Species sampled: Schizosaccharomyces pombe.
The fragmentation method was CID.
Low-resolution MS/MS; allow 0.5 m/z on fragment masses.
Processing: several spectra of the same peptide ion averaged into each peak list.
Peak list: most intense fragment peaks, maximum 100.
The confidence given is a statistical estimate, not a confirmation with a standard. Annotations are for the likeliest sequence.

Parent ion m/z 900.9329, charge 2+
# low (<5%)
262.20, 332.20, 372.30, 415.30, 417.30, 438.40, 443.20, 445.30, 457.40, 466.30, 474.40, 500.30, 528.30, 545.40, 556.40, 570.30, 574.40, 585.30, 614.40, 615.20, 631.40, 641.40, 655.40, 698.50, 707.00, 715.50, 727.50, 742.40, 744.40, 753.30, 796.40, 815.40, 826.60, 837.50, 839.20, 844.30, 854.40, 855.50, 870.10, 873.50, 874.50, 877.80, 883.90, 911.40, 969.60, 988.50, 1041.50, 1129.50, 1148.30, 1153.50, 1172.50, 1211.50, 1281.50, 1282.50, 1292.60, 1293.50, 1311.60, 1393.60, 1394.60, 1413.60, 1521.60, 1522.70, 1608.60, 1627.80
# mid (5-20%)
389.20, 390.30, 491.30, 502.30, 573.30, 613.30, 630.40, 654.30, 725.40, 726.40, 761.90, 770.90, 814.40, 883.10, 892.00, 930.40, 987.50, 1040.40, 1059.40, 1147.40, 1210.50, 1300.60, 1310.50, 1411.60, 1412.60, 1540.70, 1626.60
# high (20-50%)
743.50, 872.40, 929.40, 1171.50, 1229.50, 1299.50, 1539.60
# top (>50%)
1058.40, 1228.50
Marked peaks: 262.20: y2 +SR, 390.30: y3 +Q, 491.30: y4 +T, 654.30: y5 +Y, 814.40: y6 +C(cam), 929.40: y7 +D, 1058.40: y8 +E, 1171.50: y9 +I, 1228.50: y10 +G, 1299.50: y11 +A, 1412.60: y12 +L, 1540.70: y13 +Q, 770.90: y13(2+), 389.20: b3 +FLQ, 502.30: b4 +L, 573.30: b5 +A, 630.40: b6 +G, 743.50: b7 +I, 872.40: b8 +E, 987.50: b9 +D, 1147.40: b10 +C(cam), 1310.50: b11 +Y, 1411.60: b12 +T, 1539.60: b13 +Q, 1626.60: b14 +S, 796.40: y6-H2O, 911.40: y7-H2O, 1040.40: y8-H2O, 1153.50: y9-H2O, 1210.50: y10-H2O, 1281.50: y11-H2O, 761.90: y13-H2O(2+), 556.40: b5-NH3, 613.30: b6-NH3, 725.40: b7-H2O, 726.40: b7-NH3, 854.40: b8-H2O, 855.50: b8-NH3, 1129.50: b10-H2O, 1292.60: b11-H2O, 1393.60: b12-H2O, 1521.60: b13-H2O, 545.40: a5, 892.00: parent-H2O(2+), 574.40: b5 isotope, 614.40: b6-NH3 isotope, 631.40: b6 isotope, 655.40: y5 isotope, 727.50: b7-NH3 isotope, 744.40: b7 isotope, 815.40: y6 isotope, 873.50: b8 isotope, 930.40: y7 isotope, 988.50: b9 isotope, 1041.50: y8-H2O isotope, 1059.40: y8 isotope, 1148.30: b10 isotope, 1172.50: y9 isotope, 1229.50: y10 isotope, 1300.60: y11 isotope, 1311.60: b11 isotope, 1413.60: y12 isotope
Rank 1: FLQLAGIEDC(cam)YTQSR (prob. 99%)
Mods: carbamidomethylation on C10
Protein: Small ribosomal subunit protein uS5 (rps2, O74892)
Order not shown by the fragments: F1-L2